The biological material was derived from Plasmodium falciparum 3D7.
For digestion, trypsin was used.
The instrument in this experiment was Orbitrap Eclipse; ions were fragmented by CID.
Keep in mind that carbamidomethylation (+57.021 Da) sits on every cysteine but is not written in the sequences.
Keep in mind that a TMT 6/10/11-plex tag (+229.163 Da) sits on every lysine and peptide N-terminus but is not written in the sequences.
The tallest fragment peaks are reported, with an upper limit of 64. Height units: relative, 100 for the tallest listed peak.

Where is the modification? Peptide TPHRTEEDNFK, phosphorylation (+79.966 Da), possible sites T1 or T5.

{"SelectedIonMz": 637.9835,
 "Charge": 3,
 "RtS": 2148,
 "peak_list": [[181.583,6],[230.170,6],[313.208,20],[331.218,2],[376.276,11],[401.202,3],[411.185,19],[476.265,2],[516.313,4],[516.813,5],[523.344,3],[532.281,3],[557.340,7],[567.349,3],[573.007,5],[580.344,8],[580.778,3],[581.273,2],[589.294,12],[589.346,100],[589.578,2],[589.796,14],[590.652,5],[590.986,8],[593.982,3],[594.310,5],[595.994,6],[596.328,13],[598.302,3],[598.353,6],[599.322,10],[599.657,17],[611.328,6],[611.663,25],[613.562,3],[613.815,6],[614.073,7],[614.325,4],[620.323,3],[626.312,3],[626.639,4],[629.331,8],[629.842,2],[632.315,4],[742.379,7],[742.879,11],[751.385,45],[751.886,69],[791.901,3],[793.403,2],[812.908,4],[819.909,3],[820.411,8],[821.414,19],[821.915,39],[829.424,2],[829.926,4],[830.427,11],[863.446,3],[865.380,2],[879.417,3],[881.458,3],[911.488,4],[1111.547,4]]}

What is seen for b1 at 411.185, y10^2 at 751.385 and y7 at 1111.547 fits T1 and does not fit T5. The answer is T1, corresponding to T[Phospho]PHRTEEDNFK.

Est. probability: 99%
Ions assigned: 376.276: y1, 523.344: y2, 881.458: y5, 1111.547: y7, 751.385: y10^2, 411.185: b1, 401.202: b4^2, 863.446: y5-18, 742.379: y10-18^2, 589.294: b8-98^2, 632.315: prec-17^3, 230.170: tag ion, 589.796: b8-98^2+i, 742.879: y10-18^2+i, 751.886: y10^2+i